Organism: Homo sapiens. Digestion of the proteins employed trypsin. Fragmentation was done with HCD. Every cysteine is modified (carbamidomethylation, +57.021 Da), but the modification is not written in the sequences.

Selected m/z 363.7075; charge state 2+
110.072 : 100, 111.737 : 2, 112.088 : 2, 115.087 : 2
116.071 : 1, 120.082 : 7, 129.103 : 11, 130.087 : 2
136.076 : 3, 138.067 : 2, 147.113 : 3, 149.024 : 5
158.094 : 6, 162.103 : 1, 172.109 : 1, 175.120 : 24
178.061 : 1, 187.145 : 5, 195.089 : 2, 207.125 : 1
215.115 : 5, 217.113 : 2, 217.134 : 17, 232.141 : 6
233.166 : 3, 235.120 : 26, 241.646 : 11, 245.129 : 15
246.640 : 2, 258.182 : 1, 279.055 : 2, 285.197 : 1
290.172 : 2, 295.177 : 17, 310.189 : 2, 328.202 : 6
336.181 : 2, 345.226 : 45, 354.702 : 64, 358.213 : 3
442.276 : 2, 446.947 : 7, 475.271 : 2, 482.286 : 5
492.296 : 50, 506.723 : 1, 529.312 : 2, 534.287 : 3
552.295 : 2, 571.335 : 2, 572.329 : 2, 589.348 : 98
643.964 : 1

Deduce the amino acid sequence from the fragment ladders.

The precursor has m/z 363.7075 and charge 2+, which gives a neutral mass of 725.400 Da.

Start at 19.018 (water plus a proton) and follow the y series from the C-terminus:
y1 175.120: +156.102 = R
y2 232.141: +57.021 = G
y3 345.226: +113.085 = L/I
y4 492.296: +147.070 = F
y5 589.348: +97.052 = P
Last y ion to MH+: 137.06 = H

Take a proton (1.007) as the start and read the b series from the N-terminus:
b2 235.120: +234.113 = tentatively A + Y, or F + S, or H + P, order unknown
b? 552.295: +317.175 = an open gap
Mass difference, last b ion to MH+ minus H2O: 156.10 = R

HPFLGR matches; calculated mass 725.397 Da. The ladders do not distinguish L from I.

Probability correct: 98%
Peak identities: 175.120 y(1) +R, 232.141 y(2) +G, 345.226 y(3) +L, 492.296 y(4) +F, 589.348 y(5) +P, 295.177 y(5)^2, 235.120 b(2) +HP, 552.295 b(5) +FLG, 158.094 y(1)-NH3, 215.115 y(2)-NH3, 328.202 y(3)-NH3, 475.271 y(4)-NH3, 534.287 b(5)-H2O, 207.125 a(2), 354.702 precursor-H2O^2, 217.134 int PF-CO, 245.129 int PF, 358.213 int PFL, 110.072 imm(H), 112.088 imm(R-NH3), 120.082 imm(F)